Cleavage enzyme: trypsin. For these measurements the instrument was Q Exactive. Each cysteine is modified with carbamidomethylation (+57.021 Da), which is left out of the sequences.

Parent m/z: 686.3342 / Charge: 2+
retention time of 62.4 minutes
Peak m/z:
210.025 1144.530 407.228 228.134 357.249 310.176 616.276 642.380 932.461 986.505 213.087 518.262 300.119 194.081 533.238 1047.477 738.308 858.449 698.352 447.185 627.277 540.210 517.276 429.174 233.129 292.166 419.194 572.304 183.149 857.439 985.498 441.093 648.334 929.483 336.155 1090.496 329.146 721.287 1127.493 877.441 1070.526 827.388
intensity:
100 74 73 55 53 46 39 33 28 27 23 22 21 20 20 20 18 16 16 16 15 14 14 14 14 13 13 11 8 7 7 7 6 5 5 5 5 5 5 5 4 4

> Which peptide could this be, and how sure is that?
VQPDSFYQPYK
Posterior probability: 99%

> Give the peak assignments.
y2 = 310.18; y3 = 407.23; y5 = 698.35; y8 = 1047.48; y9 = 1144.53; b2 = 228.13; y2-H2O = 292.17; y4-H2O = 517.28; y4-NH3 = 518.26; int(PDS) = 300.12; int(PDSF) = 447.19; int(PDSFYQ) = 738.31

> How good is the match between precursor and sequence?
Error in ppm: +2.3 (calculated m/z 686.3326).

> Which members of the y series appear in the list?
y2, y3, y5, y8 and y9.